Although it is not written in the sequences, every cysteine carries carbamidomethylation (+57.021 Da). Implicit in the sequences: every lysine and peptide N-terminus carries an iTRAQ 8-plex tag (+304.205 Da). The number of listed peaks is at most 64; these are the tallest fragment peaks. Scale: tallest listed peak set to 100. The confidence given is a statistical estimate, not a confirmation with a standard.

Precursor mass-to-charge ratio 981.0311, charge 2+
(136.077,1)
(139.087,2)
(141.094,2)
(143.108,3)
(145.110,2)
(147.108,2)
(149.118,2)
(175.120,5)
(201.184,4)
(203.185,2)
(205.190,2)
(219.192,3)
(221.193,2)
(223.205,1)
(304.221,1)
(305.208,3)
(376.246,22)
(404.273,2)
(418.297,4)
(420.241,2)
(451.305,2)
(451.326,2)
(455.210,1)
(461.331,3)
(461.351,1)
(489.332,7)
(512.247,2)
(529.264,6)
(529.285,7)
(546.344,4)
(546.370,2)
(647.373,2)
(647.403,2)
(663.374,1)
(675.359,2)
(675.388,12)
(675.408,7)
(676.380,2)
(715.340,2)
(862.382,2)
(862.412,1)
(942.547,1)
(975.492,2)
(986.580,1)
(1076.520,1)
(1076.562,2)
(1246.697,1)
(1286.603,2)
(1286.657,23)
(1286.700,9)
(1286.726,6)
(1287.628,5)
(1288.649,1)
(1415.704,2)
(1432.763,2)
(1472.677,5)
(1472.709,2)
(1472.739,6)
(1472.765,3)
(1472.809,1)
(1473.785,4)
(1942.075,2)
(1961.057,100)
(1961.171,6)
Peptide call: ALGEPITLFGEGPAER
How sure: 0.99
Mods: only the fixed ones | Precursor error: -4.9 ppm | Matched intensity: 60% | Backbone bonds with an ion: 10 of 15 | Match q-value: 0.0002 | Species: Felis catus | Observed mass: 1960.048 Da | Residues whose order the peaks leave open: P5-I6, G10-E11, G12-E15
Interpreted peaks: 175.120 = y1 | 376.246 = b1 | 461.331 = a2 | 489.332 = b2 | 512.247 = y5-NH3 | 529.264 = y5 | 647.403 = a4 | 675.388 = b4 | 715.340 = y7 | 862.412 = y8 | 975.492 = y9 | 986.580 = b7 | 1076.520 = y10 | 1286.657 = y12 | 1415.704 = y13 | 1472.739 = y14 | 1961.057 = precursor

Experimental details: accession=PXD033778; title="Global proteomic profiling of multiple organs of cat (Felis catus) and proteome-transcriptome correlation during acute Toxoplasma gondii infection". Sample source (organism): Felis catus. Conditions of this sample: time: 7 days post-infection. The peptides result from digestion with trypsin. The experiment used TripleTOF 5600 as its mass spectrometer.